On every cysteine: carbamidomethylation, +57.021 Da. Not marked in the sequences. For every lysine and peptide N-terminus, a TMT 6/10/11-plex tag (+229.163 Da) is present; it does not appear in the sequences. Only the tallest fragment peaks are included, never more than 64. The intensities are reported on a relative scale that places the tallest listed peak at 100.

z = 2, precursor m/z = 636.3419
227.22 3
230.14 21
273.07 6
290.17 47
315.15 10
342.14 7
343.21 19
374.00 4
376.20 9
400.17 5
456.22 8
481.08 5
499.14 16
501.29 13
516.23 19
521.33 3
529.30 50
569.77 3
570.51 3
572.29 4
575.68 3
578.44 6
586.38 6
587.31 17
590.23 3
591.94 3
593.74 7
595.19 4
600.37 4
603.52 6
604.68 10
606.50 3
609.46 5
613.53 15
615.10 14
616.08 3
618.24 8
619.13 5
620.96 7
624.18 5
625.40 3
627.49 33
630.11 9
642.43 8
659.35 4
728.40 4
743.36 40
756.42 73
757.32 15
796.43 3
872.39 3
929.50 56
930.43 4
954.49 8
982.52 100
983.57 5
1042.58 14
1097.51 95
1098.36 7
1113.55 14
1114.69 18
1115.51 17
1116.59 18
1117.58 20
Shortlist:
- IGELNPEDR: 99%
Modified residues: only the fixed ones; Chemical formula: C51[13C]4H91N14[15N]O19; Matched intensity: 66%; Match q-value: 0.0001; Protein match: Sulfite oxidase, mitochondrial (Suox, Q07116); Position in protein: 158-166; Taxon: Rattus norvegicus; Order not fixed by the main ion series: P6-E7
Identified fragments:
227.22 3 ?
230.14 21 ?
273.07 6 y_2-NH3
290.17 47 y_2
315.15 10 a_1
342.14 7 ?
343.21 19 b_1
374.00 4 ?
376.20 9 ?
400.17 5 b_2
456.22 8 ?
481.08 5 ?
499.14 16 y_4-NH3
501.29 13 a_3
516.23 19 y_4
521.33 3 ?
529.30 50 b_3
569.77 3 ?
570.51 3 ?
572.29 4 ?
575.68 3 ?
578.44 6 ?
586.38 6 ?
587.31 17 ?
590.23 3 ?
591.94 3 ?
593.74 7 ?
595.19 4 ?
600.37 4 ?
603.52 6 ?
604.68 10 ?
606.50 3 ?
609.46 5 ?
613.53 15 ?
615.10 14 ?
616.08 3 ?
618.24 8 ?
619.13 5 ?
620.96 7 ?
624.18 5 ?
625.40 3 ?
627.49 33 precursor-H2O²⁺
630.11 9 ?
642.43 8 b_4
659.35 4 ?
728.40 4 a_5
743.36 40 y_6
756.42 73 b_5
757.32 15 b_5+i
796.43 3 ?
872.39 3 y_7
929.50 56 y_8
930.43 4 y_8+i
954.49 8 a_7
982.52 100 b_7
983.57 5 b_7+i
1042.58 14 ?
1097.51 95 b_8
1098.36 7 b_8+i
1113.55 14 ?
1114.69 18 ?
1115.51 17 ?
1116.59 18 ?
1117.58 20 ?

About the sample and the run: The sample comes from Rattus norvegicus. Sample conditions: strain: Han Wistar (RjHan:WI); time: 12 weeks on diet; diet: CDAA and CSAA animals mixed in one TMT plex. The proteins underwent trypsin digestion. Fragment spectra were generated by CID and measured on Orbitrap Fusion Lumos. Low-resolution MS/MS; allow 0.5 m/z on fragment masses.